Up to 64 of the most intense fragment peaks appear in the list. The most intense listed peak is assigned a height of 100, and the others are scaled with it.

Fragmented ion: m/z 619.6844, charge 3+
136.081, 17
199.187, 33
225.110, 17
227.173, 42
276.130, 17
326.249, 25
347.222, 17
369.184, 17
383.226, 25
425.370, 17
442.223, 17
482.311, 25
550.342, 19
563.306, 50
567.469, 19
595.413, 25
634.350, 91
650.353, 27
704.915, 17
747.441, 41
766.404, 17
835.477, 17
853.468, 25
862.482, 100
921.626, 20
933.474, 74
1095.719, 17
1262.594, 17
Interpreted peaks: 563.31: y5, 634.35: y6 +A, 933.47: y9 +ADI, 766.40: y16²⁺, 227.17: b2 +IL, 326.25: b3 +V, 595.41: b6 +VGI
Assignment: ILVVGIGNSAADIASELSK
Est. probability: 0.90
Could also be: none
Precursor mass error: +3.2 ppm; Share of listed intensity explained: 38%; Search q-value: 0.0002; Protein match: Dimethylaniline monooxygenase [N-oxide-forming] 2 (Fmo2, Q8K2I3); Protein positions: 187-205; Species: Mus musculus

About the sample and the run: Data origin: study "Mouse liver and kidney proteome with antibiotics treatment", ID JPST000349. Species of origin: Mus musculus. Digestion of the proteins employed trypsin. Instrument used: TripleTOF 5600.